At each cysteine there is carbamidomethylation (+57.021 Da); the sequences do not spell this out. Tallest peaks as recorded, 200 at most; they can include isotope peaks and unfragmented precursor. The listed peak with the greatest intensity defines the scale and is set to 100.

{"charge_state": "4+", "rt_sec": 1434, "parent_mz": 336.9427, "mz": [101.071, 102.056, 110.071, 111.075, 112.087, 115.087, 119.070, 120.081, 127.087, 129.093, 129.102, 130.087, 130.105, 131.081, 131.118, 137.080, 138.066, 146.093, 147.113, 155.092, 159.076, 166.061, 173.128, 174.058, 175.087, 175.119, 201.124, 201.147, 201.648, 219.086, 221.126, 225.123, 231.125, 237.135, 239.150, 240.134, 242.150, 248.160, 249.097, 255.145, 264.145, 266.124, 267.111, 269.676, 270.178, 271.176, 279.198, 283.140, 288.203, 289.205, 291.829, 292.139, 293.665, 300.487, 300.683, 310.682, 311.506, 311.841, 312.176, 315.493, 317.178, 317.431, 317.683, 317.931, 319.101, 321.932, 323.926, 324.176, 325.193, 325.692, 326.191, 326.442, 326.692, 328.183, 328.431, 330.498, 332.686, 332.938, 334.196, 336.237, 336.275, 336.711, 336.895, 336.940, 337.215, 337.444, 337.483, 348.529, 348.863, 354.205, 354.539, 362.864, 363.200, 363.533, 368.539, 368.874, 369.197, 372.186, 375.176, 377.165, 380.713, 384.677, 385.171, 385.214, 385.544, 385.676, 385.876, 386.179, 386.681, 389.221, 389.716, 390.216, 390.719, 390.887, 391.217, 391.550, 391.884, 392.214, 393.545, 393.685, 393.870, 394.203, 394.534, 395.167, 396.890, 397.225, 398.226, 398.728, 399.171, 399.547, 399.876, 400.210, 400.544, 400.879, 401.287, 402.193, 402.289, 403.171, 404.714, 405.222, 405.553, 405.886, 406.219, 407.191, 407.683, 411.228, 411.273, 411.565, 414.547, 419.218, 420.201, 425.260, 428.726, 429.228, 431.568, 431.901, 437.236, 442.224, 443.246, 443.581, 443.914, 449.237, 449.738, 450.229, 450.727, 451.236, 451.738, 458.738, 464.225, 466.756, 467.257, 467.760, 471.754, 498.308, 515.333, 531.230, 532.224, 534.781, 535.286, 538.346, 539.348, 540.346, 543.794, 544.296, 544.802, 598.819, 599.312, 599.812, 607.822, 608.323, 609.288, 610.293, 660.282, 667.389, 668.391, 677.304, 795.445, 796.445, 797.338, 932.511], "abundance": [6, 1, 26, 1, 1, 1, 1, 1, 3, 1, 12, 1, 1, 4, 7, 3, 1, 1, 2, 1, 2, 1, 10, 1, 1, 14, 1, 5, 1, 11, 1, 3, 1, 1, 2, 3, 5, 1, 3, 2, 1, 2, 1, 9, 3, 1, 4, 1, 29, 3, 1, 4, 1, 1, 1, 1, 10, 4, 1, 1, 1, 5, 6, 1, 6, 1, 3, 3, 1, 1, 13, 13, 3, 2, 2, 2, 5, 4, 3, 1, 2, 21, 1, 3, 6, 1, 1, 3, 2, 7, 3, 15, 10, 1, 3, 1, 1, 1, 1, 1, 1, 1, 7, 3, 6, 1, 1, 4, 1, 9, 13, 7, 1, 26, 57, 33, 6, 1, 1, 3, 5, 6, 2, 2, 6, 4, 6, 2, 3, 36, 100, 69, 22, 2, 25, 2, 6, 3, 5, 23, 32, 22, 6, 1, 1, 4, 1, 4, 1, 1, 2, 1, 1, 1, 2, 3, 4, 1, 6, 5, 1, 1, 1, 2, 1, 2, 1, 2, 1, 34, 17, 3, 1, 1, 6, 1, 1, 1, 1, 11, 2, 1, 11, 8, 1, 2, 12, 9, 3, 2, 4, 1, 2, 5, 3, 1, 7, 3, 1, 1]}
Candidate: IQK(carb)HQEHILR
Reliability: high
Modifications: carbamylation on K3
Calculated mass: 1343.7422 Da
Matched intensity: 31%
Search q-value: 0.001
From protein: Transcription intermediary factor 1-beta (TRIM28, Q13263)
Residues: 338-347
Taxon: Homo sapiens
Measured neutral mass: 1343.742 Da
Stretches of unproven order: none
Ions assigned:
m/z 101.07: imm(Q)
m/z 102.06: imm(E)
m/z 110.07: imm(H)
m/z 111.08: imm(H) 13C
m/z 112.09: imm(R-NH3)
m/z 175.12: y1
m/z 201.15: y3^2
m/z 201.65: y3^2 13C
m/z 225.12: b2-NH3
m/z 242.15: b2
m/z 269.68: y4^2
m/z 270.18: y4^2 13C
m/z 271.18: y2-NH3
m/z 288.20: y2
m/z 289.21: y2 13C
m/z 311.51: y7^3
m/z 311.84: y7^3 13C
m/z 312.18: y7^3 13C2
m/z 315.49: b7^3
m/z 325.19: y5-H2O^2
m/z 332.69: p-NH3^4
m/z 332.94: p-NH3^4 13C
m/z 334.20: y5^2
m/z 336.94: p^4
m/z 368.54: y8^3
m/z 368.87: y8^3 13C
m/z 389.22: y6-H2O^2
m/z 389.72: y6-NH3^2
m/z 390.22: y6-NH3^2 13C
m/z 390.72: y6-NH3^2 13C2
m/z 390.89: b9^3
m/z 395.17: internal-HQE
m/z 398.23: y6^2
m/z 398.73: y6^2 13C
m/z 401.29: y3
m/z 402.29: y3 13C
m/z 411.23: y9^3
m/z 411.57: y9^3 13C
m/z 464.23: b7-NH3^2
m/z 466.76: y7^2
m/z 467.26: y7^2 13C
m/z 467.76: y7^2 13C2
m/z 532.22: internal-HQEH
m/z 538.35: y4
m/z 539.35: y4 13C
m/z 543.79: y8-NH3^2
m/z 544.30: y8-NH3^2 13C
m/z 544.80: y8-NH3^2 13C2
m/z 607.82: y9-NH3^2
m/z 608.32: y9-NH3^2 13C
m/z 667.39: y5
m/z 668.39: y5 13C
m/z 795.45: y6
m/z 796.45: y6 13C
m/z 932.51: y7

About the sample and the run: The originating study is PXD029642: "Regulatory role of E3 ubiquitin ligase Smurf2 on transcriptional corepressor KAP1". The sample originates from Homo sapiens. Sample conditions: strain: HEK293T; material: cells; genotype: FLAG-KAP1 overexpression. Proteins were cut into peptides with trypsin. Data were collected with HCD fragmentation on Q Exactive.